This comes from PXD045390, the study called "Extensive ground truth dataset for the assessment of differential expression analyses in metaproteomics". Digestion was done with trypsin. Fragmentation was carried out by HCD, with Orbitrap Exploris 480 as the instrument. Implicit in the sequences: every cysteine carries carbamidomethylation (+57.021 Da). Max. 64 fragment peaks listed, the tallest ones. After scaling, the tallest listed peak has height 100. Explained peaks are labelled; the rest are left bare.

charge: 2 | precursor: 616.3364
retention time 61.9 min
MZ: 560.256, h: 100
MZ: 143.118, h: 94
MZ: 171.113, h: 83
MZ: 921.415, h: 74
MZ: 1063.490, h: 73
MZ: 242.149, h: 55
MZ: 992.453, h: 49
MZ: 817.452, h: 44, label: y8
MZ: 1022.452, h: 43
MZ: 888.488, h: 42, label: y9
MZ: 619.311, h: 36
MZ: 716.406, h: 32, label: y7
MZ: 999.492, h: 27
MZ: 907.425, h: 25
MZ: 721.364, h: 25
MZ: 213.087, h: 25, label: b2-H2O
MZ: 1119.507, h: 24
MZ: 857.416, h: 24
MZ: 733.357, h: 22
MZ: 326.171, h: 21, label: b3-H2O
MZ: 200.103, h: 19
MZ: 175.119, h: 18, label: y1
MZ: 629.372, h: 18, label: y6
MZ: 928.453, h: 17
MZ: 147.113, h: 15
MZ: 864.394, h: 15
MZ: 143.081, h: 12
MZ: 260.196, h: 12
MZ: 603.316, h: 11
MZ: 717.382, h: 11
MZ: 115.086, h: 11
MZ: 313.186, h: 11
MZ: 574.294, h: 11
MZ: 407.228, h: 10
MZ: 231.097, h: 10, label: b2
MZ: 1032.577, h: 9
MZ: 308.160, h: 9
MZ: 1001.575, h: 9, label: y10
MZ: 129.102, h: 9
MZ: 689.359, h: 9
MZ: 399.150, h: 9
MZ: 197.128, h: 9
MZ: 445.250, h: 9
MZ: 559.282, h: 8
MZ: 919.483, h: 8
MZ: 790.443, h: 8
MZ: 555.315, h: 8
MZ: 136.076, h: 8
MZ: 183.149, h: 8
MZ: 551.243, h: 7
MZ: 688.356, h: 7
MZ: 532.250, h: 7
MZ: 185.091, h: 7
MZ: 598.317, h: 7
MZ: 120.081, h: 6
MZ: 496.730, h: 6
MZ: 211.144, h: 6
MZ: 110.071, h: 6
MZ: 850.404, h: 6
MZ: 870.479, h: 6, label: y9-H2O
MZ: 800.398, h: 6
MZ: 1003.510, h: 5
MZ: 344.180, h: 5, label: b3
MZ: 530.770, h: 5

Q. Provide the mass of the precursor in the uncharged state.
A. 1230.658 Da, where the mass equals 2 times (m/z − 1.00728).

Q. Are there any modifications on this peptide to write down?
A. No modification to report.

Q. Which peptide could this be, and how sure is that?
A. ETIATSGANLVR, probability 99%
Another precursor seems to contribute: AVAAGMNPM[+15.9949]DLK, 2+, precursor 617.30. Ions: y1 147.113, b2 171.113, b3 242.149, y2 260.196, b4 313.186, y5 619.311, y6 733.357, y7 864.394, y8 921.415, y9 992.453, y10 1063.490